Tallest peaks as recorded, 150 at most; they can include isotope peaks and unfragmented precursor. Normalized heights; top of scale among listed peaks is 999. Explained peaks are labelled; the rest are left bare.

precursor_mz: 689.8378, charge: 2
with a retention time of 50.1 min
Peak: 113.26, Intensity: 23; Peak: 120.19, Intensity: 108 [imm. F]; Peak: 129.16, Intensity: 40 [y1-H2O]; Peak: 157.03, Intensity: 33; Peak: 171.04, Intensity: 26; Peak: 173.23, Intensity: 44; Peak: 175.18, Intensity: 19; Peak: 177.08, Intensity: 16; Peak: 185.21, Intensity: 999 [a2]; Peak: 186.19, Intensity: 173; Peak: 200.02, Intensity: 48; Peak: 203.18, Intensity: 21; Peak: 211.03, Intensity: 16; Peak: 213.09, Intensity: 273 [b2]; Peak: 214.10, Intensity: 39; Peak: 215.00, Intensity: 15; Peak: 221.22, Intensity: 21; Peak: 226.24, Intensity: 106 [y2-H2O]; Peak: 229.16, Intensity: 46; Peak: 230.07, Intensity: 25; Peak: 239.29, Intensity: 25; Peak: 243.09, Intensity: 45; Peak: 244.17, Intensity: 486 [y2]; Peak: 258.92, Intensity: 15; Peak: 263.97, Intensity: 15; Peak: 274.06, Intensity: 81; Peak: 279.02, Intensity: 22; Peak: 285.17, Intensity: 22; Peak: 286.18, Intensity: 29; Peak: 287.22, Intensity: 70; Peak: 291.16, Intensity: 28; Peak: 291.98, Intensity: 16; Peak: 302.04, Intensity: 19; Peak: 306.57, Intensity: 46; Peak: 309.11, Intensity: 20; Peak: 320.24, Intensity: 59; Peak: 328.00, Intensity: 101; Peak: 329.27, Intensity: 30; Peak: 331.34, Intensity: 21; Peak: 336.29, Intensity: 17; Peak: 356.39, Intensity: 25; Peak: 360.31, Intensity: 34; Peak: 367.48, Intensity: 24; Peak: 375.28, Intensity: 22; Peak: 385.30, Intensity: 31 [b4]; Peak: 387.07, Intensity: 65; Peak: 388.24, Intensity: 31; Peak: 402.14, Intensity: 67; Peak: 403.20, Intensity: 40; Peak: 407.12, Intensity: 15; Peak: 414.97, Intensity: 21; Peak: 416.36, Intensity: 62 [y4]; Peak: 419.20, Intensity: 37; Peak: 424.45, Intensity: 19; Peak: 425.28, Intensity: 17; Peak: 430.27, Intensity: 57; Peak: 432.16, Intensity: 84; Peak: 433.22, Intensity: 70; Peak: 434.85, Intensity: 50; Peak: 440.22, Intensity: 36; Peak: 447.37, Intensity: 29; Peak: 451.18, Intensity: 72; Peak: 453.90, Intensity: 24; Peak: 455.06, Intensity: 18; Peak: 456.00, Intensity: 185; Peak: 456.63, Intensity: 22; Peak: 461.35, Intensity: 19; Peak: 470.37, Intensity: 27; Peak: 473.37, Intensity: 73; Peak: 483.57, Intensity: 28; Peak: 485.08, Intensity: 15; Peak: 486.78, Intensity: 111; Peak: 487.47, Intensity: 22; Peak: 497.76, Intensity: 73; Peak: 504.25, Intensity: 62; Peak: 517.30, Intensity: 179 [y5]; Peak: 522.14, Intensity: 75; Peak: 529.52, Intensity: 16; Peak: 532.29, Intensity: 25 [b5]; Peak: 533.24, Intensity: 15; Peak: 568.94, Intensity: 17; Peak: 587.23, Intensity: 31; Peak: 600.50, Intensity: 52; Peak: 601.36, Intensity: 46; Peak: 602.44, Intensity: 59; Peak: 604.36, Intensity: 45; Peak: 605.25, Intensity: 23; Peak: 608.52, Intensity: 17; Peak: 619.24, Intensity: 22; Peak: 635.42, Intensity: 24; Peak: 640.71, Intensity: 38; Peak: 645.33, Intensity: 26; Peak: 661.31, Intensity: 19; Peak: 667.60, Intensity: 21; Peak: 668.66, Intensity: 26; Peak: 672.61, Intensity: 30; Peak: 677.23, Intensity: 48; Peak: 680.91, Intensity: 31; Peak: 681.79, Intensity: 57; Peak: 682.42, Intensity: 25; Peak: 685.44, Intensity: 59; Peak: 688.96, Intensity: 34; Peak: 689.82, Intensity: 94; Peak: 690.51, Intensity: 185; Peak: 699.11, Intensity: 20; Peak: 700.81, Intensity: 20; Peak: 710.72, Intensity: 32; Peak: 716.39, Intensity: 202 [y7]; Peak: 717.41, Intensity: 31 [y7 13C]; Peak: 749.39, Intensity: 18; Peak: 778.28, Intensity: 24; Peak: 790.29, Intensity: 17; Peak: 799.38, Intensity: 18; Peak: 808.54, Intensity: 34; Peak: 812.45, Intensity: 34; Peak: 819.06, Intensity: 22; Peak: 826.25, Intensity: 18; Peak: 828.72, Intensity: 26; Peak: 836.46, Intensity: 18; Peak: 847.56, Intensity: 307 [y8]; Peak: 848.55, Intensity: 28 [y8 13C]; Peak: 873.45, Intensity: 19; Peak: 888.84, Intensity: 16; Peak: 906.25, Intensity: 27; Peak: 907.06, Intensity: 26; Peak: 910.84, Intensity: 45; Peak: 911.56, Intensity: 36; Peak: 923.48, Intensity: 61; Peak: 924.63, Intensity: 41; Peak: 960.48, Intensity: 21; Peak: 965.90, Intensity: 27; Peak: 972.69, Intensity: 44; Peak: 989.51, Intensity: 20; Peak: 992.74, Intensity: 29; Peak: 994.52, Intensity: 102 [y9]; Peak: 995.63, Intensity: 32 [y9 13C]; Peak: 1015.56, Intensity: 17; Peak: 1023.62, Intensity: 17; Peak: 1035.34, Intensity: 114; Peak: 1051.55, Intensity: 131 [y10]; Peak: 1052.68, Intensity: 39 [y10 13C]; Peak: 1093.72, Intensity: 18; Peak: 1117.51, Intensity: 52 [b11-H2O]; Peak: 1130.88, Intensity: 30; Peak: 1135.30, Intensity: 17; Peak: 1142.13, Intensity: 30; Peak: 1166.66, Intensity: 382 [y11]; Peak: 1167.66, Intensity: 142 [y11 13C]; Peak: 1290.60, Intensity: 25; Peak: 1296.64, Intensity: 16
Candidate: VIDGFMAQTGDPK
ID confidence: high, 99%
Formula: C60H95N15O20S
Error: +0.9 ppm
Intensity explained: 44%
Cleavages seen: 8 of 12
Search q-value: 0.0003
Measured neutral mass: 1377.661 Da
Order taken from the database: V1-I2, A7-Q8, G10-D11, P12-K13

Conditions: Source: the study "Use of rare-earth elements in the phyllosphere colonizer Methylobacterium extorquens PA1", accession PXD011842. The specimen is from Methylorubrum extorquens PA1. The sample: strain: PA1; material: bacterial cells. The peptides come from proteins digested with trypsin. Acquired on Orbitrap Fusion with HCD. Expect fragment mass errors of up to 0.5 m/z.